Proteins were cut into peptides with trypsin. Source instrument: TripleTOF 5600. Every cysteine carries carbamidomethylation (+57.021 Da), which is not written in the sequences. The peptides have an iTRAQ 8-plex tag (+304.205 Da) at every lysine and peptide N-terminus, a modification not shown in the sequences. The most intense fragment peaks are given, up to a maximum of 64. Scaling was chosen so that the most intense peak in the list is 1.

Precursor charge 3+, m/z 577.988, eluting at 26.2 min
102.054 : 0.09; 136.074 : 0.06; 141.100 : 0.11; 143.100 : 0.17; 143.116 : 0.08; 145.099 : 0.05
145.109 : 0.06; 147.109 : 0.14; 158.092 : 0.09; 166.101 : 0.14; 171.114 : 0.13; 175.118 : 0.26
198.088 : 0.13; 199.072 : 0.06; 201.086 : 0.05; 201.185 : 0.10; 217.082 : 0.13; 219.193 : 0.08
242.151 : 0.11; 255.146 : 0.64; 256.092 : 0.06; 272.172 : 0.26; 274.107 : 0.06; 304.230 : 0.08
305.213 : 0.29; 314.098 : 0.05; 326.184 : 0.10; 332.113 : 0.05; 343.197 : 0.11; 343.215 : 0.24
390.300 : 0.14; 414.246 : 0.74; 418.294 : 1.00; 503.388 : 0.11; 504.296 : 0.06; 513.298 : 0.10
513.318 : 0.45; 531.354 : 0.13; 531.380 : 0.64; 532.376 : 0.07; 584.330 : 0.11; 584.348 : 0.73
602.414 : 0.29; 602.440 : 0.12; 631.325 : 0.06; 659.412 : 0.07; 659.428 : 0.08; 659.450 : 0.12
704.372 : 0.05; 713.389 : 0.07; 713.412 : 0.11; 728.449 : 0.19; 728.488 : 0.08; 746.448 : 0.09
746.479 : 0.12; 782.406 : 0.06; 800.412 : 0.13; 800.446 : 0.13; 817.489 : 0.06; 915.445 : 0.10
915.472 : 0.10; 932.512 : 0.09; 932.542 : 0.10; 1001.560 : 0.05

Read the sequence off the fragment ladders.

A neutral mass of 1730.942 Da follows from the precursor at m/z 577.988 with charge 3+.

We read the y series from the C-terminus, starting from water plus a proton (19.018):
y1 175.118: +156.100 = R
y2 272.172: +97.054 = P
y3 343.215: +71.043 = A
y4 414.246: +71.031 = A
y5 513.318: +99.072 = V
y6 584.348: +71.030 = A
y7 713.389: +129.041 = E
y8 800.412: +87.023 = S
y9 915.445: +115.033 = D
MH+ minus the last y ion: 816.50 = a gap, not read here

b series (read from the N-terminus; start 1.007, a proton):
b1 418.294: +417.287 = L/I with the terminal +304.21
b2 531.380: +113.086 = L/I
b3 602.414: +71.034 = A
b4 659.450: +57.036 = G
b5 746.479: +87.029 = S
b ion 932.542: +186.063 = a gap that could be W, or A + D, or E + G

The complement of y 915.445 lies 71.03 from b 746.479: A

We match the spectrum to ILAGSADSEAVAAPR, calculated mass 1730.947 Da. The mass differences alone cannot distinguish L from I.

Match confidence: firm, 99%
Fragment assignments:
  102.054 imm(E)
  158.092 y1-NH3+
  171.114 internal-AV
  175.118 y1+
  199.072 internal-SE-H2O
  201.086 internal-EA
  217.082 internal-SE
  242.151 internal-LAG
  255.146 y2-NH3+
  272.172 y2+
  305.213 cleaved tag
  326.184 y3-NH3+
  343.215 y3+
  390.300 a1+
  414.246 y4+
  418.294 b1+
  503.388 a2+
  513.318 y5+
  531.380 b2+
  584.348 y6+
  602.414 b3+
  659.450 b4+
  713.389 y7+
  728.449 b5-H2O+
  746.479 b5+
  782.406 y8-H2O+
  800.412 y8+
  915.445 y9+
  932.542 b7+
  1001.560 b8-H2O+